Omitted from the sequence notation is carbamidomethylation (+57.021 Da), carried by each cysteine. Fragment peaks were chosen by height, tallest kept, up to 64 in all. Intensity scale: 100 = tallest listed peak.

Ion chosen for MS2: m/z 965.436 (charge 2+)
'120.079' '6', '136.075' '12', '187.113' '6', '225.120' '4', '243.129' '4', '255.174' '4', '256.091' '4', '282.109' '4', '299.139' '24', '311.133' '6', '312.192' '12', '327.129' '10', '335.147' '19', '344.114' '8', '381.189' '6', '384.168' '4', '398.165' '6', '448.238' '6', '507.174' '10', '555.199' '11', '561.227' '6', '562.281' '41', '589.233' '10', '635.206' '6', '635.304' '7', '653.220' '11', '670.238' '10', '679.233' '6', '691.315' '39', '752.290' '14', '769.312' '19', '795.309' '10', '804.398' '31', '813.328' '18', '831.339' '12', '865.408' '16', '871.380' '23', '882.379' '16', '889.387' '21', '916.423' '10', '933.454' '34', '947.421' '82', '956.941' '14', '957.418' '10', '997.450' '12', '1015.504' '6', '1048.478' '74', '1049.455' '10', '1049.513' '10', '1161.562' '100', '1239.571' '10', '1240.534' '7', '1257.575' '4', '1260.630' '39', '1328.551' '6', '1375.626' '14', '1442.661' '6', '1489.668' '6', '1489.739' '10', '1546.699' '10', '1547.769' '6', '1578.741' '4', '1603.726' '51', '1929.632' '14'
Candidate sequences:
1. YYGGNDVIDEIENLCR | very strong, 99%
Mods: only the fixed ones; Chemical formula: C82H124N22O30S; Theoretical neutral mass: 1928.8574 Da; Intensity explained: 60%; Bond coverage: 13 of 15; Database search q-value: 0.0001; Measured neutral mass: 1928.857 Da; Residues the ladder does not order: C15-R16
Identified fragments:
335.15: y2 +CR
448.24: y3 +L
562.28: y4 +N
691.32: y5 +E
804.40: y6 +I
933.45: y7 +E
1048.48: y8 +D
1161.56: y9 +I
1260.63: y10 +V
1375.63: y11 +D
1489.67: y12 +N
1546.70: y13 +G
1603.73: y14 +G
327.13: b2 +YY
670.24: b6
769.31: b7 +V
882.38: b8 +I
1239.57: b11 +DEI
916.42: y7-NH3
653.22: b6-NH3
752.29: b7-NH3
299.14: a2
956.94: p-NH3(2+)
136.08: Y immonium

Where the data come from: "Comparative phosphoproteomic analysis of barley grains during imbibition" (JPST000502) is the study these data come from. The proteins underwent trypsin digestion. The instrument in this experiment was TripleTOF 5600.